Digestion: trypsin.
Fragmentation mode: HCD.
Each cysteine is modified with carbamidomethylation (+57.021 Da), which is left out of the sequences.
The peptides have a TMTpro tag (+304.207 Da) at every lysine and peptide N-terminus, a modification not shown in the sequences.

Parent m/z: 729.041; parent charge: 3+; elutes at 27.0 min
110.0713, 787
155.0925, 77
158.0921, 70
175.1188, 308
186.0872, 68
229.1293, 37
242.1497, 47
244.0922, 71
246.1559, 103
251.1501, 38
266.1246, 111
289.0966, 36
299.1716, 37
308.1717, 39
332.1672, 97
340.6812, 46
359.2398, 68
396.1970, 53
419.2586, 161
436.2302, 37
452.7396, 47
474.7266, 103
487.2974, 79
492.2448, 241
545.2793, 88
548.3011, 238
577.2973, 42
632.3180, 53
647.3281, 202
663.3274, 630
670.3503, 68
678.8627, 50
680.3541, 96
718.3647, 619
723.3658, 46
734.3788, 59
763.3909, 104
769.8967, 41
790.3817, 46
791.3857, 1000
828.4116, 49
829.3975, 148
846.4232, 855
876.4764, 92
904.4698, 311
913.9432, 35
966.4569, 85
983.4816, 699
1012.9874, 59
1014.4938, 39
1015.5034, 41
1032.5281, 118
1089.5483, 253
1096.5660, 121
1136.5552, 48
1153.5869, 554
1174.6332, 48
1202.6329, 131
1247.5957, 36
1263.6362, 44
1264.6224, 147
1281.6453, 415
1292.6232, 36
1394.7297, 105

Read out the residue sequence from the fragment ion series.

The precursor ion at m/z 729.041 carries charge 3+, so its neutral mass is 2184.101 Da.

For the y series, read from the C-terminus and start from water plus a proton (19.018):
y1 175.1188: +156.1010 = R
y2 246.1559: +71.0371 = A
y3 359.2398: +113.0839 = L/I
y4 487.2974: +128.0576 = Q
y5 647.3281: +160.0307 = C(+57.02)
y6 718.3647: +71.0366 = A
y7 846.4232: +128.0585 = Q
y8 983.4816: +137.0584 = H
y9 1096.5660: +113.0844 = L/I
y10 1153.5869: +57.0209 = G
y11 1281.6453: +128.0584 = Q
y12 1394.7297: +113.0844 = L/I
End of the y ladder to MH+: 790.38 = a gap (residues unknown)

b ladder, starting at 1.007 for a proton, read from the N-terminus:
b1 419.2586: +418.2513 = N with the terminal +304.21
b2 548.3011: +129.0425 = E
b3 663.3274: +115.0263 = D
b4 791.3857: +128.0583 = Q
b5 904.4698: +113.0841 = L/I
b6 1032.5281: +128.0583 = Q
b7 1089.5483: +57.0202 = G
b8 1202.6329: +113.0846 = L/I

Match: NEDQIQGLHQACQLAR, calculated mass 2184.103 Da. Telling L from I takes more than these masses.

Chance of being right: 0.99
Assigned peaks: y1+ at 175.1188, y2+ at 246.1559, y3+ at 359.2398, y4+ at 487.2974, y5+ at 647.3281, y6+ at 718.3647, y7+ at 846.4232, y8+ at 983.4816, y8++ at 492.2448, y9+ at 1096.5660, y10+ at 1153.5869, y10++ at 577.2973, y11+ at 1281.6453, y12+ at 1394.7297, b1+ at 419.2586, b2+ at 548.3011, b3+ at 663.3274, b4+ at 791.3857, b5+ at 904.4698, b6+ at 1032.5281, b7+ at 1089.5483, b8+ at 1202.6329, b9++ at 670.3503, b10++ at 734.3788, b11++ at 769.8967, b13++ at 913.9432, y1-NH3+ at 158.0921, y2-NH3+ at 229.1293, y7-NH3+ at 829.3975, y8-NH3+ at 966.4569, y10-NH3+ at 1136.5552, y11-NH3+ at 1264.6224, b6-NH3+ at 1015.5034, a4+ at 763.3909, a5+ at 876.4764, a8+ at 1174.6332, precursor-NH3+++ at 723.3658, QG internal at 186.0872, QI internal at 242.1497, DQ internal at 244.0922, LH internal at 251.1501, HQ internal at 266.1246, CQ internal at 289.0966, IQG internal at 299.1716, GLH internal at 308.1717, QGLH internal at 436.2302, imm H at 110.0713